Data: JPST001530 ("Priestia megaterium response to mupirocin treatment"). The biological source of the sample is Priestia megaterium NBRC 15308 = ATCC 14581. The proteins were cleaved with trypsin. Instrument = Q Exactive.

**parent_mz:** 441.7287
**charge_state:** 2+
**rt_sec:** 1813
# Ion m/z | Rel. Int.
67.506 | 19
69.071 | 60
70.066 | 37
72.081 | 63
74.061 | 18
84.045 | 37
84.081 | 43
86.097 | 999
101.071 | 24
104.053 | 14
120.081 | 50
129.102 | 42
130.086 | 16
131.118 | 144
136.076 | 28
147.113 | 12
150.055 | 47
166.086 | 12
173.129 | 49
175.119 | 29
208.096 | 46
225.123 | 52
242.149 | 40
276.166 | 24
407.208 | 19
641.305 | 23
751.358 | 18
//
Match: IQSFMTR
Chance of being right: 0.95
Bond coverage: 4 of 6; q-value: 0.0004; Source protein: Aminotransferase (BG04_3691, A0A0B6AX63); Protein positions: 385-391; Organism: Priestia megaterium; Stretches of unproven order: I1-Q2, S3-F4
Peaks accounted for: 74.061 (imm T), 84.045 (imm Q-NH3), 86.097 (imm L/I), 101.071 (imm Q), 104.053 (imm M), 120.081 (imm F), 175.119 (y1), 225.123 (b2-NH3), 242.149 (b2), 276.166 (y2), 407.208 (y3), 641.305 (y5), 751.358 (y6-H2O)